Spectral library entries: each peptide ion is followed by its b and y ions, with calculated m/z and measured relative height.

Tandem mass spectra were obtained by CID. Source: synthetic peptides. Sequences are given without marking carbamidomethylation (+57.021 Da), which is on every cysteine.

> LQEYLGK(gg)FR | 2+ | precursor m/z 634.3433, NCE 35
242.150	32	b2
322.187	22	y2
371.193	19	b3
449.251	2	y6++
473.753	2	b7++
513.772	6	y7++
534.256	16	b4
564.325	15	y3
577.801	29	y8++
621.347	100	y4
647.340	11	b5
704.361	5	b6
734.431	51	y5
897.494	48	y6
946.499	19	b7
1026.537	97	y7
1093.568	7	b8

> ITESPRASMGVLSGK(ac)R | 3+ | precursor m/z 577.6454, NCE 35
175.119	1	y1
201.627	1	y3++
215.139	9	b2
301.685	16	y5++
342.687	1	b6++
344.182	2	b3
345.224	2	y2
351.219	2	y6++
378.206	1	b7++
379.730	2	y7++
402.246	50	y3
431.214	5	b4
445.250	3	y8++
487.242	5	b9++
488.766	3	y9++
489.278	74	y4
515.753	6	b10++
524.284	2	y10++
528.266	1	b5
565.287	57	b11++
602.362	48	y5
621.829	58	b12++
650.861	19	y12++
665.345	48	b13++
684.367	4	b6
694.377	22	y13++
701.430	4	y6
755.405	2	b7
758.452	100	y7
778.909	5	b15++
809.422	27	y15++
842.437	2	b8
973.477	3	b9
1030.499	6	b10
1129.567	16	b11

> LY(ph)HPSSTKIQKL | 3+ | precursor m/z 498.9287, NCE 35
260.197	15	y2
315.221	5	y5++
339.636	11	b5++
357.121	49	b2
365.745	11	y6++
383.152	6	b6++
388.255	8	y3
409.261	19	y7++
433.676	2	b7++
452.777	6	y8++
494.180	15	b3
501.340	3	y4
554.265	9	b9++
569.833	100	y10++
591.233	3	b4
618.295	21	b10++
629.434	9	y5
678.265	6	b5
682.342	98	b11++
691.347	85	y11++
730.482	6	y6
765.297	4	b6
817.514	10	y7
866.344	4	b7
904.546	9	y8
994.439	4	b8
1001.599	5	y9
1235.582	2	b10

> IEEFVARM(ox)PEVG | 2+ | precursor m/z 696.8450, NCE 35
243.134	3	b2
372.177	2	b3
401.203	17	y4
519.245	3	b4
545.273	2	b9++
548.238	8	y5
575.782	5	y10++
609.795	42	b10++
618.313	7	b5
640.303	6	y11++
659.329	100	b11++
704.340	6	y6
775.377	17	y7
845.452	14	b7
874.445	6	y8
992.487	40	b8
1021.514	4	y9
1150.556	3	y10
1218.582	4	b10

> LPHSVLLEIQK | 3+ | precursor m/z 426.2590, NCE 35
147.113	6	y1
211.144	4	b2
259.153	3	y4++
267.655	11	b5++
275.171	5	y2
315.695	44	y5++
324.197	30	b6++
348.203	19	b3
372.237	32	y6++
380.739	23	b7++
388.255	51	y3
435.235	2	b4
445.261	13	b8++
465.287	2	y8++
501.803	7	b9++
517.298	100	y4
533.816	9	y9++
534.303	57	b5
565.832	14	b10++
582.343	67	y10++
630.382	77	y5
647.388	65	b6
743.466	18	y6
760.472	9	b7
889.514	4	b8

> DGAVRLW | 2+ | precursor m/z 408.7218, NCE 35
173.056	25	b2
205.097	16	y1
244.093	54	b3
287.179	3	y4++
318.181	11	y2
322.698	10	y5++
343.161	28	b4
351.208	4	y6++
474.282	79	y3
499.262	7	b5
573.351	100	y4
612.346	18	b6
644.388	15	y5

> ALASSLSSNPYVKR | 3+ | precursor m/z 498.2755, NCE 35
185.128	7	b2
256.166	2	b3
432.240	2	y7++
475.756	7	y8++
532.298	5	y9++
575.814	7	y10++
619.330	13	y11++
654.849	100	y12++
711.391	2	y13++

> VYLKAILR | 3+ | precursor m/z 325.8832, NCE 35
175.119	2	y1
236.666	5	y4++
252.663	1	b4++
263.139	18	b2
288.203	10	y2
300.713	4	y5++
344.723	1	b6++
357.255	100	y6++
376.223	1	b3
401.287	3	y3
438.787	85	y7++
472.324	11	y4
600.419	2	y5